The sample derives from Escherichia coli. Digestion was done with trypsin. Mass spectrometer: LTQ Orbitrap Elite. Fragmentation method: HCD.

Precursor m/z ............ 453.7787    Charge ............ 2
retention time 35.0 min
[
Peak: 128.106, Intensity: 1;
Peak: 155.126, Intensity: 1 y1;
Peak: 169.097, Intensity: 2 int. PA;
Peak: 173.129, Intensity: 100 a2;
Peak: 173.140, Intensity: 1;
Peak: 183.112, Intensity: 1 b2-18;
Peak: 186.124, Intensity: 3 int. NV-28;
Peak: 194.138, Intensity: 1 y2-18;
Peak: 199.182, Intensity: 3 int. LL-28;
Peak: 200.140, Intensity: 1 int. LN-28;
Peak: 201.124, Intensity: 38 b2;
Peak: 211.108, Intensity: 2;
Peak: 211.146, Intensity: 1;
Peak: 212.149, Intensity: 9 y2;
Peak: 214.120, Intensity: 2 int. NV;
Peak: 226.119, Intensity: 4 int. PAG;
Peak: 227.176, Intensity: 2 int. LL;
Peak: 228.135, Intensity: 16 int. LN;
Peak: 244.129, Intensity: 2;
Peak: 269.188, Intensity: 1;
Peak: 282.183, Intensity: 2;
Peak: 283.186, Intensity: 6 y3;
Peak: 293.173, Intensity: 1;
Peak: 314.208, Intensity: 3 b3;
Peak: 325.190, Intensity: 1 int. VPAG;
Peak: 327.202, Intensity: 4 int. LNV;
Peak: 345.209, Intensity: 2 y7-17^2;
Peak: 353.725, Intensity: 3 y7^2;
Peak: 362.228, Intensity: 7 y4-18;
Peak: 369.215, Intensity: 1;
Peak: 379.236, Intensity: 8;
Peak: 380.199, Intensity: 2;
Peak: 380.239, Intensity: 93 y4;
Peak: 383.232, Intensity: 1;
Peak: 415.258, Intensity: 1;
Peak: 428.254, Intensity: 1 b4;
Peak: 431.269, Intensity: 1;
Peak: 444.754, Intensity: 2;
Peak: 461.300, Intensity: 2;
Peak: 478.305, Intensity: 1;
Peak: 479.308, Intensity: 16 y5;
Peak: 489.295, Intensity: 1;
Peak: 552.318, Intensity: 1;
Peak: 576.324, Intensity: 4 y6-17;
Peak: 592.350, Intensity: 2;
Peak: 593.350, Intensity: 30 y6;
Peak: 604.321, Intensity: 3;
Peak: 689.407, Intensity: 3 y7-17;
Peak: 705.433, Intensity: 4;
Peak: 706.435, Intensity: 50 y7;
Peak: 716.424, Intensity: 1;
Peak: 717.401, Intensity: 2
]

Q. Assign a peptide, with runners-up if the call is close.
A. {"SLLNVPAGK[+8.0142]": "confident, 99%"}